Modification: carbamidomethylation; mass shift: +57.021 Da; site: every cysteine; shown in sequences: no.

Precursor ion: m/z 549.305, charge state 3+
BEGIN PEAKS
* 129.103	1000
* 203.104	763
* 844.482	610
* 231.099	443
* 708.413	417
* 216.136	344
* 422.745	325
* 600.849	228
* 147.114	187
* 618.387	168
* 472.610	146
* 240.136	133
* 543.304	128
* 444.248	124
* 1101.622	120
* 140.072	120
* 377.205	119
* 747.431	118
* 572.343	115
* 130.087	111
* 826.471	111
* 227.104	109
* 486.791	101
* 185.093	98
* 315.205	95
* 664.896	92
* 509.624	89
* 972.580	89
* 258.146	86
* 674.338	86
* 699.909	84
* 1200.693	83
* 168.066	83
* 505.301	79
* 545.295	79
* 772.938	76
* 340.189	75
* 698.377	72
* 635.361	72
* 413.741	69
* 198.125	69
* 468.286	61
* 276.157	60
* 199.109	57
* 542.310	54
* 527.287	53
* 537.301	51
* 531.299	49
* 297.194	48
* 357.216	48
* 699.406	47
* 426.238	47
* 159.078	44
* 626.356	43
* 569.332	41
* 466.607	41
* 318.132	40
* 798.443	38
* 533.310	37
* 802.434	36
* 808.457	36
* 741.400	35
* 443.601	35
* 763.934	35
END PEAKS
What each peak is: 147.11 [y1], 276.16 [y2], 377.21 [y3], 505.30 [y4], 618.39 [y5], 747.43 [y6], 844.48 [y7], 422.75 [y7 2+], 972.58 [y8], 486.79 [y8 2+], 1101.62 [y9], 1200.69 [y10], 600.85 [y10 2+], 664.90 [y11 2+], 443.60 [y11 3+], 708.41 [y12 2+], 472.61 [y12 3+], 772.94 [y13 2+], 231.10 [b2], 318.13 [b3], 545.30 [b5], 674.34 [b6], 802.43 [b7], 635.36 [b11 2+], 129.10 [y1-H2O], 130.09 [y1-NH3], 258.15 [y2-H2O], 826.47 [y7-H2O], 413.74 [y7-H2O 2+], 542.31 [y9-H2O 2+], 699.41 [y12-H2O 2+], 763.93 [y13-H2O 2+], 527.29 [b5-H2O], 626.36 [b11-H2O 2+], 741.40 [b13-H2O 2+], 203.10 [a2], 543.30 [precursor-H2O 3+], 198.13 [internal-SK-H2O], 199.11 [internal-PE-CO], 216.14 [internal-SK], 227.10 [internal-PE], 297.19 [internal-SKV-H2O], 315.21 [internal-SKV], 340.19 [internal-PEI], 357.22 [internal-KVE], 444.25 [internal-ESKV], 468.29 [internal-KPEI], 569.33 [internal-PEIKT], 698.38 [internal-PEIKTE]
Best hit: TESKVEKPEIKTEK
Chance of being right: 99%
Chemical formula: C71H124N18O26 | Monoisotopic mass: 1644.8934 Da | Share of listed intensity explained: 88% | Protein match: Uncharacterized protein LOC113496134 (LOC113496134, A0A7E5VRY9) | Position in protein: 835-848 | Measured neutral mass: 1644.893 Da | Residues whose order the peaks leave open: none

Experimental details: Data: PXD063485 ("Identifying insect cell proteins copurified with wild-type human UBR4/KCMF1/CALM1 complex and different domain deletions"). The sample analysed here came from Trichoplusia ni. enzyme=trypsin. MS instrument: Orbitrap Exploris 480 | fragmentation: HCD.